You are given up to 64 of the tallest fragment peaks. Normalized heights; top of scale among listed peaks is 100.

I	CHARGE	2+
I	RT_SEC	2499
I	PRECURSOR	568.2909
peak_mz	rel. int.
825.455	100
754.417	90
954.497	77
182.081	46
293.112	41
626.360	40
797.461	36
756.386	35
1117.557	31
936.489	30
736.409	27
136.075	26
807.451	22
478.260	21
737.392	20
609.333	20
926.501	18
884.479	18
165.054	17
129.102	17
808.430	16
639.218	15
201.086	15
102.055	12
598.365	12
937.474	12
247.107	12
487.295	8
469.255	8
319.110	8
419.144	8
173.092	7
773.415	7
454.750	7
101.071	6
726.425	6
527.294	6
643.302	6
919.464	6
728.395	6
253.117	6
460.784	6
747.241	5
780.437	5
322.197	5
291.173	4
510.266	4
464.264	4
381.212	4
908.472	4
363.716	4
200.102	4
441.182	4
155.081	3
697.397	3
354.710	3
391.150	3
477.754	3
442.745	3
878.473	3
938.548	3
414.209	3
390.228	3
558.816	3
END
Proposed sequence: QERLVQAEY - secure
Chemical formula: C49H78N14O17
Intensity explained: 70%
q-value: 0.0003
From protein: Palmitoyl-protein thioesterase 1 (PPT1, P50897)
Order not shown by the fragments: Q1-E2
Labelled peaks: 101.071 = a1, 102.055 = Imm-E, 136.075 = Imm-Y, 173.092 = AE-CO internal, 182.081 = y1, 200.102 = QA internal, 201.086 = AE internal, 293.112 = y2-H2O, 414.209 = b3, 477.754 = b8(2+), 510.266 = b4-NH3, 527.294 = b4, 598.365 = a5, 609.333 = b5-NH3, 626.360 = b5, 726.425 = a6, 736.409 = b6-H2O, 737.392 = b6-NH3, 754.417 = b6, 797.461 = a7, 807.451 = b7-H2O, 808.430 = b7-NH3, 825.455 = b7, 878.473 = y7, 926.501 = a8, 936.489 = b8-H2O, 937.474 = b8-NH3, 954.497 = b8

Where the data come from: Experimental condition: organism: Homo sapiens infected with Mycobacterium bovis BCG; strain: THP-1; material: macrophage-like cells (PMA-differentiated); treatment: infection with BCG-GFP; extract: HLA class I-bound peptides (W6/32 immunoprecipitation); fraction: pooled odd HPLC fractions. Sample preparation did not include digestion with a protease. The measurements were made on Orbitrap Fusion Lumos.